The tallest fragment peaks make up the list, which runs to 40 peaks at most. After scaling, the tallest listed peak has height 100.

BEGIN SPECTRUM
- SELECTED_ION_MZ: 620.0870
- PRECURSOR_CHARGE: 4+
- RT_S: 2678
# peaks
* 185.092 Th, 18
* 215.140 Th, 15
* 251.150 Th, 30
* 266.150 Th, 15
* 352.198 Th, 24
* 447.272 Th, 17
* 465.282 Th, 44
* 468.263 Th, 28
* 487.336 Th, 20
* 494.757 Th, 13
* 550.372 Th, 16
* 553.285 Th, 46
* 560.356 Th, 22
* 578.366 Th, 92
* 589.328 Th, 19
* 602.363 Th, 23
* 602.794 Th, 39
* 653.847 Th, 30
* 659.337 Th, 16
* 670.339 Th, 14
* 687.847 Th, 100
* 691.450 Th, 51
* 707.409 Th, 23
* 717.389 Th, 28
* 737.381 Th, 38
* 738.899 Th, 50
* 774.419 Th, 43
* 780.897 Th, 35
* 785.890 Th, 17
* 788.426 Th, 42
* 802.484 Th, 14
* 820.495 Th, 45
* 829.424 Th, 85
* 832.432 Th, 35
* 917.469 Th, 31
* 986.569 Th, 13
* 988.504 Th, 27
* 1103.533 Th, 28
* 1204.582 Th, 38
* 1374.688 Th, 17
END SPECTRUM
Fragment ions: {"y4": 487.336, "y5 +D": 602.363, "y6 +D": 717.389, "y7 +A": 788.426, "y8 +E": 917.469, "y9 +A": 988.504, "y9++": 494.757, "y10 +D": 1103.533, "y11 +T": 1204.582, "y11++": 602.794, "y12++ +L": 659.337, "y13 +G": 1374.688, "y13++": 687.847, "y14++ +V": 737.381, "y15++ +S": 780.897, "y16++ +P": 829.424, "y16+++": 553.285, "b2 +IH": 251.150, "b3 +T": 352.198, "b4 +L": 465.282, "b5 +I": 578.366, "b6 +I": 691.450, "b7 +E": 820.495, "b4-H2O": 447.272, "b5-H2O": 560.356, "b7-H2O": 802.484, "b9-H2O": 986.569, "a5": 550.372, "int(PS)": 185.092, "int(TL)": 215.140}
ID: IHTLIIEPSVGLTDAEADDIARK
Confidence: 0.99
Modifications: none
Calculated monoisotopic mass: 2476.3173 Da
Error: +0.6 ppm
Explained intensity: 79%
Bonds covered: 18 of 22
Neutral mass: 2476.319 Da
Order not fixed by the main ion series: I1-H2, I20-K23

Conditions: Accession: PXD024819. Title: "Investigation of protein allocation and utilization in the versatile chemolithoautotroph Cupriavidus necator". Sample from Cupriavidus necator H16. Conditions of this sample: strain: H16 (DSM 428); genome: GCA_000009285.2; material: whole cells; setting: chemostat steady state; medium: minimal medium, ammonium limitation (fructose carbon source); dilution rate: 0.25 per hour. Digest: trypsin. Data were collected with HCD fragmentation on Q Exactive HF.